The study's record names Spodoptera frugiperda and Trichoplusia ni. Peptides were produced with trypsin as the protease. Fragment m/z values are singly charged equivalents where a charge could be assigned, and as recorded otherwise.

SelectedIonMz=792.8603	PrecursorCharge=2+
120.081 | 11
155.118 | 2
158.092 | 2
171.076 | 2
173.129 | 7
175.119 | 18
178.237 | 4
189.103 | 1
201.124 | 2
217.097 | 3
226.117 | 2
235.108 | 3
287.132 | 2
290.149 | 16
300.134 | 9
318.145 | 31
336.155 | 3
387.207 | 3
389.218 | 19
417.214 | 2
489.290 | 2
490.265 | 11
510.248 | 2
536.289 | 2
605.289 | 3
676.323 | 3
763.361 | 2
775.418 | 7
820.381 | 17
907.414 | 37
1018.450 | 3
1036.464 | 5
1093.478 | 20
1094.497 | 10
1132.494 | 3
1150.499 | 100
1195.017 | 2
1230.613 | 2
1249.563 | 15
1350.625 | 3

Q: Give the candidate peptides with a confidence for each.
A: FSTVGGESGSADTVRD - 99%

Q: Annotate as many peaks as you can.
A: 120.08 [imm(F)] | 173.13 [int. TV-CO] | 201.12 [int. TV] | 217.10 [b2-H2O+] | 235.11 [b2+] | 290.15 [y2+] | 318.15 [b3-H2O+] | 336.16 [b3+] | 389.22 [y3+] | 417.21 [b4-H2O+] | 490.27 [y4+] | 605.29 [y5+] | 676.32 [y6+] | 763.36 [y7+] | 820.38 [y8+] | 907.41 [y9+] | 1018.45 [y10-H2O+] | 1036.46 [y10+] | 1093.48 [y11+] | 1132.49 [y12-H2O+] | 1150.50 [y12+] | 1249.56 [y13+] | 1350.63 [y14+]

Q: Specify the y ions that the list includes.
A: y2, y3, y4, y5, y6, y7, y8, y9, y10, y11, y12, y13 and y14.